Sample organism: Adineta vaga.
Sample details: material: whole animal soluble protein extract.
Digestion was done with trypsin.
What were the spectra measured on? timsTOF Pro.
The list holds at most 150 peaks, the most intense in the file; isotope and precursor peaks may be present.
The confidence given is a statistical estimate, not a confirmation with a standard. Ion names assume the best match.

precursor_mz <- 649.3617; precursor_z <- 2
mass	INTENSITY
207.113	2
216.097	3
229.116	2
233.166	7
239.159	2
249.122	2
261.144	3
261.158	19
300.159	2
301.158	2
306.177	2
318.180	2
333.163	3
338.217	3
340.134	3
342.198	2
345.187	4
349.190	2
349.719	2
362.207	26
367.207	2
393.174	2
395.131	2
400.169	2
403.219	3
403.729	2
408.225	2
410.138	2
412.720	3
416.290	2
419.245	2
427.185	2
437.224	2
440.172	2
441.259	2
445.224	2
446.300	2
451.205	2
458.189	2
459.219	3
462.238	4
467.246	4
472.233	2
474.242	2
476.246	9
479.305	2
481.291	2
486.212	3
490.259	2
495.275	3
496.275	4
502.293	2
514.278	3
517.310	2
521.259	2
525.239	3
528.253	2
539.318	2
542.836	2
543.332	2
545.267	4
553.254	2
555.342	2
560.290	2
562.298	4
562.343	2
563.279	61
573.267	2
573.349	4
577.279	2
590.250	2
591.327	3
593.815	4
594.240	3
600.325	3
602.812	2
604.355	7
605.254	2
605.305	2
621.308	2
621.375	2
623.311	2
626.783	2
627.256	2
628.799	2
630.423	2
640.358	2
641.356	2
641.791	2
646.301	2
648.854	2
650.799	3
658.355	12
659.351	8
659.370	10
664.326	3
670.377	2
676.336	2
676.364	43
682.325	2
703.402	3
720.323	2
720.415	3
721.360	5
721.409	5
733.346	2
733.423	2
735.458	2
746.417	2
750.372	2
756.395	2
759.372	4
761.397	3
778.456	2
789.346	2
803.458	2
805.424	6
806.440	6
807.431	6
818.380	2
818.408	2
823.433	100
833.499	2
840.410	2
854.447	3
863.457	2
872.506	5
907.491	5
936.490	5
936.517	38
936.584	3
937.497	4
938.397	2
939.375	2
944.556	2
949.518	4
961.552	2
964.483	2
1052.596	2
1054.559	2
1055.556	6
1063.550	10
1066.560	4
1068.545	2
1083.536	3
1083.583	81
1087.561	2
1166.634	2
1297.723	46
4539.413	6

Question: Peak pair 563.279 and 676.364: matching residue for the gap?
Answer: The gap is 113.085, which matches leucine or isoleucine (L/I), residue mass 113.084.

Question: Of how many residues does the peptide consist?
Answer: 12 residues long.

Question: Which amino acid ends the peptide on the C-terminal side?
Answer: Lysine, written K.

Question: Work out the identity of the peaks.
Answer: 216.097 is int. NT, 261.158 is y3, 362.207 is b3, 403.219 is y8-H2O^2+, 408.225 is int. FIF, 459.219 is y5-NH3, 462.238 is int. FLSN, 476.246 is y5, 545.267 is y6-H2O, 563.279 is y6, 604.355 is b5-H2O, 640.358 is p-H2O^2+, 658.355 is y7-H2O, 676.364 is y7, 805.424 is y8-H2O, 823.433 is y8, 936.517 is b8, 1066.560 is y10-NH3, 1083.583 is y10, 1297.723 is p

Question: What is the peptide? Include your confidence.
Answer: TIFIFLSNTGGK
Match confidence: 99%

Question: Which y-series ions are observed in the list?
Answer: y3, y5, y6, y7, y8 and y10.